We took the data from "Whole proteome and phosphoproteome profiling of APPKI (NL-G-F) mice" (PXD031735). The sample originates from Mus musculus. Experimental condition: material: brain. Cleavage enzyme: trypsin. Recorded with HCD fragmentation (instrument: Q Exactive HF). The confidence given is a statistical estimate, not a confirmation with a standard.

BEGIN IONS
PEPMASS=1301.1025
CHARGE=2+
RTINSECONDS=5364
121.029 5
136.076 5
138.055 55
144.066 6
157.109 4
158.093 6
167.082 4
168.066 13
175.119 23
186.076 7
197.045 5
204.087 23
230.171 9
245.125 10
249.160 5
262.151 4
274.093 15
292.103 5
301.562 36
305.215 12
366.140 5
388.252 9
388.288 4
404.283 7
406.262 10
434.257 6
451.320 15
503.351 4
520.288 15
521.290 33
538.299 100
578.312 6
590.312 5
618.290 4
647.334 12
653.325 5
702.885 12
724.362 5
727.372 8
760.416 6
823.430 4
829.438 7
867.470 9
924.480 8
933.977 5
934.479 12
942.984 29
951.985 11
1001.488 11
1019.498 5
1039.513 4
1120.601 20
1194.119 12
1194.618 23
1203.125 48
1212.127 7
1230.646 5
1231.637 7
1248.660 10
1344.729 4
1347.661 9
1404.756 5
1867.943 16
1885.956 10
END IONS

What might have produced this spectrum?
#1 [TMTpro]-TDGS[Phospho]IS[Phospho]GDRQPVTVADYISR, probability 0.99

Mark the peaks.
y4 (538.30); b2 (521.29); y1 (175.12); y10 (1120.60); y4-H2O (520.29); y12^2 (702.89); b4-H3PO4 (647.33); intact tag (305.22); y11 (1248.66); y2-NH3 (245.13); b1 (406.26); y8 (924.48); y11-NH3 (1231.64); b5-H3PO4 (760.42); y1-NH3 (158.09); b3 (578.31); y5 (653.33); y11-H2O (1230.65); Imm-Y (136.08); y6 (724.36); y12 (1404.76); y1-H2O (157.11); y7 (823.43); y2 (262.15)

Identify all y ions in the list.
y1, y2, y4, y5, y6, y7, y8, y10, y11 and y12.

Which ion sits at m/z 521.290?
m/z: 521.290 | Ion: b2 | Description: the first 2 residues (TD), charge 1+

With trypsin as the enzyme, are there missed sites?
It contains 1, located after R9.